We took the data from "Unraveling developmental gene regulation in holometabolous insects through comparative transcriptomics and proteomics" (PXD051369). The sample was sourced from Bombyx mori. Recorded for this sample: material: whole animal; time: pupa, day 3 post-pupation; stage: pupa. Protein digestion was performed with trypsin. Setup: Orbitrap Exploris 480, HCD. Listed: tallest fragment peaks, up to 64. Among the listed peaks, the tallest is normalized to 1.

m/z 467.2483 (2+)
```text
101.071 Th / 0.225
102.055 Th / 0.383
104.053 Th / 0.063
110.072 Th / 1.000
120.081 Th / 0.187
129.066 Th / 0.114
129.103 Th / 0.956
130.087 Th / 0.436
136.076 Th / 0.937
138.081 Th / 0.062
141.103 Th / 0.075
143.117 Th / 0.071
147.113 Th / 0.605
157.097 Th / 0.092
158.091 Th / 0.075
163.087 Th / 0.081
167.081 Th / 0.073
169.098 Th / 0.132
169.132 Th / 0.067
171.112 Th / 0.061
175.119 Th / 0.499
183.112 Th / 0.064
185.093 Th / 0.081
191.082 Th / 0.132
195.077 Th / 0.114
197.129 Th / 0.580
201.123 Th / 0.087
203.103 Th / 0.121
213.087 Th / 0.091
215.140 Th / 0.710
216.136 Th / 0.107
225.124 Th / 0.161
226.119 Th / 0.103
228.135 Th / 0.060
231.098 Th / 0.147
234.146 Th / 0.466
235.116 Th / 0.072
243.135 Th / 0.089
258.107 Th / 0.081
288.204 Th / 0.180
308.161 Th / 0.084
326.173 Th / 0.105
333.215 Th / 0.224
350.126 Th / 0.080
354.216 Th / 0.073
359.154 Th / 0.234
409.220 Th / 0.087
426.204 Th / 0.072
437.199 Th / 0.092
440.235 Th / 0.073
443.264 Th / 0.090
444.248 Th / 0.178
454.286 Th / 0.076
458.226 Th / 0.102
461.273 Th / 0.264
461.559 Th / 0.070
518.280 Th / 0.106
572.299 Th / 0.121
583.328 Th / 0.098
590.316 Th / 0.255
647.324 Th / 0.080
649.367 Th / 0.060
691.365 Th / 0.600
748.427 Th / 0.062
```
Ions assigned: y1 at 147.113, y2 at 234.146, y3 at 333.215, y4 at 461.273, y5 at 590.316, y6 at 691.365, b2 at 243.135, y1-H2O at 129.103, y1-NH3 at 130.087, y2-H2O at 216.136, y4-H2O at 443.264, y4-NH3 at 444.248, b2-H2O at 225.124, b3-H2O at 326.173, a1 at 102.055, a2 at 215.140, int TEQ at 359.154, int TEQV at 458.226, imm(Q) at 101.071
Likeliest peptide: ELTEQVSK, 0.99
Chemical formula: C39H68N10O16; Calculated monoisotopic mass: 932.4815 Da; Error: +0.6 ppm; Bonds covered: 6 of 7; Source protein: mannose-1-phosphate guanylyltransferase (101736019, A0A8R2AKE3); Species: Bombyx mori; Stretches of unproven order: E1-L2